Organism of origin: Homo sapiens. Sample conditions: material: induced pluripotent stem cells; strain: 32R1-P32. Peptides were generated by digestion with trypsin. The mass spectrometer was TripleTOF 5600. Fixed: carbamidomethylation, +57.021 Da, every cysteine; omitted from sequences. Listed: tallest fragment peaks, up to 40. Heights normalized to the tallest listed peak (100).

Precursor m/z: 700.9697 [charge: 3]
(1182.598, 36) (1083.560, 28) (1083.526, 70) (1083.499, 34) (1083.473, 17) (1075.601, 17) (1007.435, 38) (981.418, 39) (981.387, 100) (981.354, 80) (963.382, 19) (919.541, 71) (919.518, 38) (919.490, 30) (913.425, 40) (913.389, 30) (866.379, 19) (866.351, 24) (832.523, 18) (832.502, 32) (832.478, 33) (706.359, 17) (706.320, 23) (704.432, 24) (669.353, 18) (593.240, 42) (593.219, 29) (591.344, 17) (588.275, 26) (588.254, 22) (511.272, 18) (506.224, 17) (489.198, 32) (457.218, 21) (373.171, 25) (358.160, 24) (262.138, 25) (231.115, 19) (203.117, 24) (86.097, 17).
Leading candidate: MVEEVFSNAIDCLSDEDK
Match confidence: 0.99
Lower-ranked matches: none found
Modifications: only the fixed ones | Theoretical neutral mass: 2099.9027 Da | Error: -7.4 ppm | Share of listed intensity explained: 23% | Measured neutral mass: 2099.887 Da | Order taken from the database: M1-V2, V5-A9, I10-D11, S14-E16, D17-K18
Identified fragments:
(1182.598, 36)[unassigned] (1083.560, 28)[unassigned] (1083.526, 70)[unassigned] (1083.499, 34)[unassigned] (1083.473, 17)[unassigned] (1075.601, 17)[unassigned] (1007.435, 38)[b9] (981.418, 39)[unassigned] (981.387, 100)[unassigned] (981.354, 80)[unassigned] (963.382, 19)[unassigned] (919.541, 71)[unassigned] (919.518, 38)[unassigned] (919.490, 30)[unassigned] (913.425, 40)[unassigned] (913.389, 30)[unassigned] (866.379, 19)[unassigned] (866.351, 24)[y7] (832.523, 18)[unassigned] (832.502, 32)[unassigned] (832.478, 33)[unassigned] (706.359, 17)[unassigned] (706.320, 23)[y6] (704.432, 24)[unassigned] (669.353, 18)[unassigned] (593.240, 42)[y5] (593.219, 29)[unassigned] (591.344, 17)[unassigned] (588.275, 26)[unassigned] (588.254, 22)[unassigned] (511.272, 18)[unassigned] (506.224, 17)[unassigned] (489.198, 32)[b4] (457.218, 21)[unassigned] (373.171, 25)[y3-H2O] (358.160, 24)[internal-VEE] (262.138, 25)[y2] (231.115, 19)[b2] (203.117, 24)[a2] (86.097, 17)[immonium L/I].